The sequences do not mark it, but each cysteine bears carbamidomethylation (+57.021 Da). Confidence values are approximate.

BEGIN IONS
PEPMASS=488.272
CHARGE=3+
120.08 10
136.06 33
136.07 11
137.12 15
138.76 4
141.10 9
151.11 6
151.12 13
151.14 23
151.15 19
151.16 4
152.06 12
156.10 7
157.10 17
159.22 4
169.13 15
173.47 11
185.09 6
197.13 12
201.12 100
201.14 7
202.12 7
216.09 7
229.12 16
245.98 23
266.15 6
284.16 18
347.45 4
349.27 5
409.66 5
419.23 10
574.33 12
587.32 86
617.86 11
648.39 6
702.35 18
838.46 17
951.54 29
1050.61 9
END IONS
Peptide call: DISPVLK(+8.01)DPASFR(+10.01) (confidence 99%)
PTMs: a heavy SILAC label on K7 and a heavy SILAC label on R13
Matched intensity: 64%
Bond coverage: 8 of 12
Protein match: Adenine phosphoribosyltransferase (APRT, P07741)
Position in protein: 28-40
Protein's organism: Homo sapiens
Measured neutral mass: 1461.794 Da
Peaks accounted for: Imm-F = 120.08, internal SP-CO = 157.10, internal PV-CO = 169.13, internal SP = 185.09, internal PV = 197.13, a2 = 201.12, a2 13C = 202.12, b2 = 229.12, internal SPV-H2O = 266.15, internal SPV = 284.16, internal VLK(+8.01) = 349.27, y3 = 419.23, y10++ = 574.33, y5 = 587.32, y11++ = 617.86, y6 = 702.35, y7 = 838.46, y8 = 951.54, y9 = 1050.61

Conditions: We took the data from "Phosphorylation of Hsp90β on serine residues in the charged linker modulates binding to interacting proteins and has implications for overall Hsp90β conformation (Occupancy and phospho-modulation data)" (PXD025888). The sample originates from Homo sapiens. The instrument used was Orbitrap Fusion.